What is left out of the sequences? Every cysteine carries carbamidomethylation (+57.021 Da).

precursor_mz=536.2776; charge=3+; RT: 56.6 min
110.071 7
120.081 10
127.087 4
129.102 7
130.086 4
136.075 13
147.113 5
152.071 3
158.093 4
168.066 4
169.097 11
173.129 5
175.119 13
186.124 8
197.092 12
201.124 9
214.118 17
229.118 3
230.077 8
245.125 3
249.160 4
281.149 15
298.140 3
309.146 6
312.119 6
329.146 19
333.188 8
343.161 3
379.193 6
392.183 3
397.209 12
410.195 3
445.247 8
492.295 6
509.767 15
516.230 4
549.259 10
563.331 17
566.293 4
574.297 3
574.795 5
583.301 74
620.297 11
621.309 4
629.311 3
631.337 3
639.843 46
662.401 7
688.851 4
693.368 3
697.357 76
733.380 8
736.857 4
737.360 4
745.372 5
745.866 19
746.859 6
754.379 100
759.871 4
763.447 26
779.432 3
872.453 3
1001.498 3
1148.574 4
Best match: VNDIFERIASEASR [0.99]
Modifications: none | Molecular formula: C68H111N21O24 | Precursor error: -0.1 ppm | Matched intensity: 70% | Cleavage: one end was not made by the enzyme
Peak identities:
110.071 7 ?
120.081 10 immonium F
127.087 4 ?
129.102 7 ?
130.086 4 ?
136.075 13 ?
147.113 5 ?
152.071 3 ?
158.093 4 y1-NH3
168.066 4 ?
169.097 11 ?
173.129 5 ?
175.119 13 y1
186.124 8 a2
197.092 12 b2-NH3
201.124 9 internal-DI-CO
214.118 17 b2
229.118 3 internal-DI
230.077 8 internal-ND
245.125 3 y2-NH3
249.160 4 ?
281.149 15 ?
298.140 3 ?
309.146 6 ?
312.119 6 b3-NH3
329.146 19 b3
333.188 8 y3
343.161 3 internal-NDI
379.193 6 ?
392.183 3 ?
397.209 12 ?
410.195 3 ?
445.247 8 y8++
492.295 6 ?
509.767 15 y9++
516.230 4 ?
549.259 10 y5
563.331 17 ?
566.293 4 ?
574.297 3 y10-H2O++
574.795 5 ?
583.301 74 y10++
620.297 11 y6
621.309 4 ?
629.311 3 b11-NH3++
631.337 3 ?
639.843 46 y11++
662.401 7 ?
688.851 4 ?
693.368 3 ?
697.357 76 y12++
733.380 8 y7
736.857 4 ?
737.360 4 ?
745.372 5 y13-H2O++
745.866 19 y13-NH3++
746.859 6 ?
754.379 100 y13++
759.871 4 ?
763.447 26 ?
779.432 3 ?
872.453 3 y8-NH3
1001.498 3 y9-NH3
1148.574 4 y10-NH3

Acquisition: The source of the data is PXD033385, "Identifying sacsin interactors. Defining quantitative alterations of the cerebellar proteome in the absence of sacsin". Species listed for the study: Homo sapiens and Mus musculus. Sample conditions: strain: C57BL/6; material: cerebellum; genotype: Sacs knockout; extract: whole tissue lysate (8 M urea); method: Orbitrap Exploris 480. Enzymatic digestion was performed using trypsin. Fragmentation was carried out by HCD.